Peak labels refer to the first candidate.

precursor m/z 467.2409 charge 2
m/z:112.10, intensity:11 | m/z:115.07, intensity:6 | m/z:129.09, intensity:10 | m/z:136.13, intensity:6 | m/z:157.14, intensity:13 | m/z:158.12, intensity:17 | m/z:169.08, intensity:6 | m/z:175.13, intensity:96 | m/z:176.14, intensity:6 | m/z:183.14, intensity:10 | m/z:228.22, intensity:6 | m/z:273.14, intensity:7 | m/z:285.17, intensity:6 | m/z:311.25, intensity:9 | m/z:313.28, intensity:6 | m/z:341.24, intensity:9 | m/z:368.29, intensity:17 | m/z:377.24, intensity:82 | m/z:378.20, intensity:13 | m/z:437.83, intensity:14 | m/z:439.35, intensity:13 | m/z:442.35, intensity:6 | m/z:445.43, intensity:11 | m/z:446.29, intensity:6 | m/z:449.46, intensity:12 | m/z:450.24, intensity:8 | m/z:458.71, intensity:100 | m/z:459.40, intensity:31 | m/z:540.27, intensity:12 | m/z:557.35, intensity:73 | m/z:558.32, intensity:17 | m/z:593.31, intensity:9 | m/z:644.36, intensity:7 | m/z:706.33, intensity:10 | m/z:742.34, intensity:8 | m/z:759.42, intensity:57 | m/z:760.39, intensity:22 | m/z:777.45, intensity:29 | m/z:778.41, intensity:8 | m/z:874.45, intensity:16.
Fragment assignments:
y1+: 175.13
y3+: 377.24
y5+: 593.31
y6+: 706.33
y7+: 777.45
b2+: 228.22
b3+: 341.24
b4+: 442.35
b5+: 557.35
b6+: 644.36
b7+: 759.42
y1-H2O+: 157.14
y1-NH3+: 158.12
y2-NH3+: 273.14
b5-NH3+: 540.27
b7-NH3+: 742.34
a1+: 129.09
a3+: 313.28
prec-H2O++: 458.71
y3+ iso1: 378.20
b5+ iso1: 558.32
y7+ iso1: 778.41
Peptide call: RAITDSDR
Conf.: almost certain
Runners-up: nothing close
Calculated monoisotopic mass: 932.4676 Da
Mass error: -0.3 ppm
Backbone bonds with an ion: 7 of 7
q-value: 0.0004
Protein's organism: Ruminiclostridium cellulolyticum
Residues whose order the peaks leave open: none

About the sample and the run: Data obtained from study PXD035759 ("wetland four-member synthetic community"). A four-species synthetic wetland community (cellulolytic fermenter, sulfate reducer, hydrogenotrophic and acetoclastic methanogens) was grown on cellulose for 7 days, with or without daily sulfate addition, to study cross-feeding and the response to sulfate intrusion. Protease used: trypsin. Acquisition details: instrument LTQ Orbitrap Elite, fragmentation HCD. Expect fragment mass errors of up to 0.5 m/z.